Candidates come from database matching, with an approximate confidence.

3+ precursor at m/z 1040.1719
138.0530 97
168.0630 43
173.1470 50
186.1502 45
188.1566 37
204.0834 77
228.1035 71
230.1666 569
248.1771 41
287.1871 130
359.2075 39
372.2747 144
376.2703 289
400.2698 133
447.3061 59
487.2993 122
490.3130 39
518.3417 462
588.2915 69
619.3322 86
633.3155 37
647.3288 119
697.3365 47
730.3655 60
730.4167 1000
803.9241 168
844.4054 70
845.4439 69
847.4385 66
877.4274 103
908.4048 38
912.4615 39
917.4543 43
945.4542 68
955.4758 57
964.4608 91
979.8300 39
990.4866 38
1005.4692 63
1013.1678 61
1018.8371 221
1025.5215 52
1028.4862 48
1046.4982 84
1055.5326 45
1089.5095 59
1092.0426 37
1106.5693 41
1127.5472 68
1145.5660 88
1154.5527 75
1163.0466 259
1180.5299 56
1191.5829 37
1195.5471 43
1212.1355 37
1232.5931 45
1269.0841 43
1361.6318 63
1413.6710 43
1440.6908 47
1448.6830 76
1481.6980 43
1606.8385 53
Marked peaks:
m/z 376.2703: y1 +K(tmt)
m/z 447.3061: y2 +A
m/z 518.3417: y3 +A
m/z 730.4167: y5 +PD
m/z 845.4439: y6 +D
m/z 1005.4692: y7 +C(cam)
m/z 1606.8385: y10 +PFK(tmt)
m/z 803.9241: y10 2+
m/z 847.4385: y11 2+ +S
m/z 955.4758: y13 2+ +SE
m/z 1055.5326: y15 2+ +TV
m/z 287.1871: b1 +(tmt)-G
m/z 400.2698: b2 +I
m/z 487.2993: b3 +S
m/z 647.3288: b4 +C(cam)
m/z 908.4048: b6 +M(ox)N
m/z 1154.5527: y17-NH3 2+
m/z 730.3655: b5-CH4SO
m/z 844.4054: b6-CH4SO
m/z 945.4542: b7-CH4SO
m/z 1046.4982: b8-CH4SO
m/z 1145.5660: b9-CH4SO
m/z 1232.5931: b10-CH4SO
m/z 1361.6318: b11-CH4SO
m/z 372.2747: a2
m/z 619.3322: a4
m/z 1018.8371: precursor-CH4SO 3+
m/z 633.3155: K(tmt)C(cam)D internal
m/z 877.4274: PFK(tmt)C(cam)D internal
m/z 230.1666: intact tag
Call: (tmt)-GISC(cam)M(ox)NTTVSESPFK(tmt)C(cam)DPDAAK(tmt), 99%
PTMs: a TMT 6/10/11-plex tag on the N-terminus, carbamidomethylation on C4, oxidation on M5, a TMT 6/10/11-plex tag on K15, carbamidomethylation on C16 and a TMT 6/10/11-plex tag on K22
Elemental formula: C123[13C]12H219N30[15N]3O44S3
Theoretical neutral mass: 3117.5389 Da
Share of listed intensity explained: 70%
Protein match: Inorganic pyrophosphatase (Ppa1, Q9D819)
Taxon: Mus musculus
Observed mass: 3117.494 Da
Stretches of unproven order: M5-N6, T8-V9, S10-E11, P13-K15, P18-D19

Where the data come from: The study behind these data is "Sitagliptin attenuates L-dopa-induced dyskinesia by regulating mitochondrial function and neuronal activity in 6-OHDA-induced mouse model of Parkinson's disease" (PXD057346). The sample is from Mus musculus. Experimental condition: run type: fraction series; material: striatum; mixed conditions: vehicle + L-dopa and sitagliptin + L-dopa; fraction: fraction 01. Protease: trypsin. Instrument and fragmentation method: Orbitrap Exploris 240, HCD.